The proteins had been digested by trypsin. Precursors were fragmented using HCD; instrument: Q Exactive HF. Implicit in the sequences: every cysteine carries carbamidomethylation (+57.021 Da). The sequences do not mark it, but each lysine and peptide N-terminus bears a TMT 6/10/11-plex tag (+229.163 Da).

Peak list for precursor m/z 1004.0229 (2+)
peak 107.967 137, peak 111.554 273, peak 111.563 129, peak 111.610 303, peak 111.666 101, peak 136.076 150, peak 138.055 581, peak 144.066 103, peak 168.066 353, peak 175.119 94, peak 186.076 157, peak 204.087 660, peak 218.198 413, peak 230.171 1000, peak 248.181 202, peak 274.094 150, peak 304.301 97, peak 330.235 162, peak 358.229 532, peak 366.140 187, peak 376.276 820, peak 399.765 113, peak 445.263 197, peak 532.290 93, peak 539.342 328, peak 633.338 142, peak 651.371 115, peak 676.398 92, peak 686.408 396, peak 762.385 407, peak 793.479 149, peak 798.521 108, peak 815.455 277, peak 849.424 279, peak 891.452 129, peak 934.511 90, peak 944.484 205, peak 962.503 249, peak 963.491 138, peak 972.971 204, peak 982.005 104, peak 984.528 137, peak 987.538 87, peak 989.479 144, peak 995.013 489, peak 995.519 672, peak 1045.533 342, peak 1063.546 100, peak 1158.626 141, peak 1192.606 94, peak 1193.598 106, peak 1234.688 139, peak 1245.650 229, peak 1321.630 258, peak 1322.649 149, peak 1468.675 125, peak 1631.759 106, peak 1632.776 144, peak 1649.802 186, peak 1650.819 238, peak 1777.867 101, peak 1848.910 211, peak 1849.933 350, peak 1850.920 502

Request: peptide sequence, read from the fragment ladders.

The precursor is at m/z 1004.0229, its charge is 2+, and its neutral mass is 2006.031 Da.

y ladder (C-terminus first), start = water + proton (19.018):
y1 376.276: +357.258 = K(+229.16)
y2 539.342: +163.066 = Y
y3 686.408: +147.066 = F
y4 815.455: +129.047 = E
y5 944.484: +129.029 = E
y6 1045.533: +101.049 = T
y7 1158.626: +113.093 = L/I
y8 1245.650: +87.024 = S
y? 1649.802: +404.152 = an unassigned stretch
Remainder from the last y ion to MH+: 357.24 = Q with the terminal +229.16

With a proton (1.007) as the starting point, the b ladder from the N-terminus reads:
b1 358.229: +357.222 = Q with the terminal +229.16
b2 445.263: +87.034 = S
b3 532.290: +87.027 = S
b4 633.338: +101.048 = T
b5 762.385: +129.047 = E
b6 849.424: +87.039 = S
b7 962.503: +113.079 = L/I
b8 1063.546: +101.043 = T
b9 1192.606: +129.060 = E
b10 1321.630: +129.024 = E
b12 1631.759: +310.129 = a gap (could be F + Y, in either order)
End of the b ladder to MH+ - H2O: 357.27 = K(+229.16)

The peptide in the match is QSSTESITEEFYK, at 2006.025 Da by calculation. Caveat: nothing in these steps tells L from I.

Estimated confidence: 99%
Peak annotations:
ion	m/z
imm Y	136.076
tag ion	230.171
a1	330.235
b1	358.229
y1	376.276
b2	445.263
b3	532.290
y2	539.342
b4	633.338
y3	686.408
b5	762.385
y4	815.455
b6	849.424
a7	934.511
y5	944.484
b7	962.503
prec-18^2	995.013
prec-17^2	995.519
y6	1045.533
b8	1063.546
y7	1158.626
b9	1192.606
y8	1245.650
b10	1321.630
b11	1468.675
b12	1631.759
y12-17	1632.776
y12	1649.802
y12 iso1	1650.819